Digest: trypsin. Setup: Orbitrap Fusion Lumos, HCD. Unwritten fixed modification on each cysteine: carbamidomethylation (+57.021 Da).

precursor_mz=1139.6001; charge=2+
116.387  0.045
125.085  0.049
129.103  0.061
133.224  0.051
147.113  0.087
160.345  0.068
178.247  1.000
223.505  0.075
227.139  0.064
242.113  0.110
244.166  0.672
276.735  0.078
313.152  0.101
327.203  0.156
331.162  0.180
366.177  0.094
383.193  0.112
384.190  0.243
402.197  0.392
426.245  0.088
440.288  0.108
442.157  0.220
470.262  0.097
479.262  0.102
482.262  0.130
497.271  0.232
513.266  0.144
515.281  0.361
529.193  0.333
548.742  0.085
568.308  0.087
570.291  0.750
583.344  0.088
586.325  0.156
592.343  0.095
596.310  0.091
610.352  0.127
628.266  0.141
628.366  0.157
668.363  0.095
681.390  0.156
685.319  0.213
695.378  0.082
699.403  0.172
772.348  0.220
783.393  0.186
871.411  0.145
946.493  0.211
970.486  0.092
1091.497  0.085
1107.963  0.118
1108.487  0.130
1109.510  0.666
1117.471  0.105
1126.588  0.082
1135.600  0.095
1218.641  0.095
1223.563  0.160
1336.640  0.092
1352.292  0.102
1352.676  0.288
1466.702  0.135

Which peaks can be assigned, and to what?
- y1 +K, 147.113
- y2 +P, 244.166
- y5 +PGD, 513.266
- y6 +G, 570.291
- y7 +N[+0.9840], 685.319
- y8 +S, 772.348
- y9 +V, 871.411
- y10 +V, 970.486
- y12 +GV, 1126.588
- y14 +PE, 1352.676
- y15 +N, 1466.702
- b4, 331.162
- b5 +A, 402.197
- b6 +I, 515.281
- b7 +L, 628.366
- b8 +A, 699.403
- y1-18, 129.103
- y2-17, 227.139
- b3-18, 242.113
- b4-18, 313.152
- b5-18, 384.190
- b6-18, 497.271
- b7-18, 610.352
- b8-18, 681.390
- b12-17, 1135.600
- int. AAAI, 327.203
- int. PEGV, 383.193
- int. PEGVV, 482.262

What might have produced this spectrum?
STAAAILALNPEGVVVSN[+0.9840]GPGDPK
How sure: near certain, 99%

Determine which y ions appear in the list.
y1, y2, y5, y6, y7, y8, y9, y10, y12, y14 and y15.

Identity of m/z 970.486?
The peak at m/z 970.486 is y10: the last 10 residues (VVSNGPGDPK), charge 1+.

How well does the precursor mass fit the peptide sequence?
Against the calculated m/z of 1139.5999, the error is +0.2 ppm.